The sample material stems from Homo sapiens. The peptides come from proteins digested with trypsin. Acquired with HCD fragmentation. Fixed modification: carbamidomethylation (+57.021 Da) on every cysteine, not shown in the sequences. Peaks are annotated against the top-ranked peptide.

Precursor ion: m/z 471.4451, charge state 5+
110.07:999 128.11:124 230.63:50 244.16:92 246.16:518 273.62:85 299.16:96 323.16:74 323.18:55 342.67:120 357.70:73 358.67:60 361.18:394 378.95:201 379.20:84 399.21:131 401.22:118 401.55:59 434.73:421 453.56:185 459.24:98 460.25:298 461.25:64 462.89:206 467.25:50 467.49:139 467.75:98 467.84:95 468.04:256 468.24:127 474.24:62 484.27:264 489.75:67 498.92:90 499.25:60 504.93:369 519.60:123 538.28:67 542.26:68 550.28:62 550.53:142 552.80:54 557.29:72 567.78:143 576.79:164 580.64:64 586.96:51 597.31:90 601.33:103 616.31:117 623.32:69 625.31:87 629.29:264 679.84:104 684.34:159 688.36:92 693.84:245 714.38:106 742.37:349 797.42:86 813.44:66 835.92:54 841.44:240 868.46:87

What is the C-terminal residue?
Arginine, i.e. R.

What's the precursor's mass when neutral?
M = (m/z − 1.00728) × 5 = 2352.189 Da.

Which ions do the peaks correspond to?
ion	m/z
y2	246.16
y3	361.18
y4	460.25
y4++	230.63
y5	597.31
y5++	299.16
y6	684.34
y6++	342.67
y7	797.42
y7++	399.21
y8	868.46
y8++	434.73
y9++	484.27
y9+++	323.18
y10++	552.80
y11++	601.33
y11+++	401.22
y13++	688.36
y13+++	459.24
y14+++	504.93
b4	542.26
b5	629.29
b6	742.37
b7	841.44
b8++	489.75
b10++	576.79
b11++	625.31
b12++	693.84
b12+++	462.89
b14+++	519.60
b15+++	557.29
y13-NH3++	679.84
b10-H2O++	567.78
b11-H2O++	616.31
a1	128.11
a7	813.44
precursor-H2O^5	467.84
precursor-NH3^5	468.04
H immonium	110.07
precursor-NH3^5 isotope	468.24

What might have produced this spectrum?
(+42.01)-LDRDSLVHSSPHVALSHVDAR
Reliability: near certain, 99%

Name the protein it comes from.
Prostaglandin F2 receptor negative regulator (PTGFRN, Q9P2B2), residues 334 to 354.

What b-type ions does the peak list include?
b4, b5, b6, b7, b8, b10, b11, b12, b14 and b15.